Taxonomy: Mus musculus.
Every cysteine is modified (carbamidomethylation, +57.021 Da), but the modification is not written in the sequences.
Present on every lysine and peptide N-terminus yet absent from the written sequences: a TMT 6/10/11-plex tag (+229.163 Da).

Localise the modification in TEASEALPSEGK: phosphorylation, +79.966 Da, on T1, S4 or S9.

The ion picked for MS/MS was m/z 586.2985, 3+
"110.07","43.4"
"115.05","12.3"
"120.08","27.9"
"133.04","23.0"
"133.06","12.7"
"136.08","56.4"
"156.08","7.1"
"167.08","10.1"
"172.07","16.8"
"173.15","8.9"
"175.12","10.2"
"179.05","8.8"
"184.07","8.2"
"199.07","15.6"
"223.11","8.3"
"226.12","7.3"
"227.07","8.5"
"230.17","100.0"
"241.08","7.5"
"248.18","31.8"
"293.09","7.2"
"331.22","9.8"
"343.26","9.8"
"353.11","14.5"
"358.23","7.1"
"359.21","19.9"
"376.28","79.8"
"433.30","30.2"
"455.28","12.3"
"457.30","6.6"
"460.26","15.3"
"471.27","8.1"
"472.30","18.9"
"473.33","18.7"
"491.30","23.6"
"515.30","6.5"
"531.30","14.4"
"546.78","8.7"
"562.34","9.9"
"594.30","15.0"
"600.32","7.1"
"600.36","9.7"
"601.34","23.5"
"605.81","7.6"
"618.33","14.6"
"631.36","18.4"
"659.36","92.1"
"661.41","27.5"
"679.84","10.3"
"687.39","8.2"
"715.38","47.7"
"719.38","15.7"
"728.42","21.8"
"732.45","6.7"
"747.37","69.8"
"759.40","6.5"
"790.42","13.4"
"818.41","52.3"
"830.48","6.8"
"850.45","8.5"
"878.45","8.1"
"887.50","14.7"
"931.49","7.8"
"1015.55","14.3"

The fragment evidence, b4 at 618.33, b5 at 747.37 and b6 at 818.41, agrees with S9 but not with S4. S9 accounts for b2 at 460.26, b5 at 747.37 and b6 at 818.41, which T1 cannot do. The site turns out to be S9: TEASEALPS(ph)EGK.

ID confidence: 0.99
Identified fragments: y1 (376.28), y2 (433.30), y3 (562.34), b1 (331.22), b2 (460.26), b3 (531.30), b4 (618.33), b5 (747.37), b6 (818.41), b7 (931.49), y4-H3PO4 (631.36), y5-H3PO4 (728.42), b4-H2O (600.32), a5 (719.38), a6 (790.42), cleaved tag (230.17)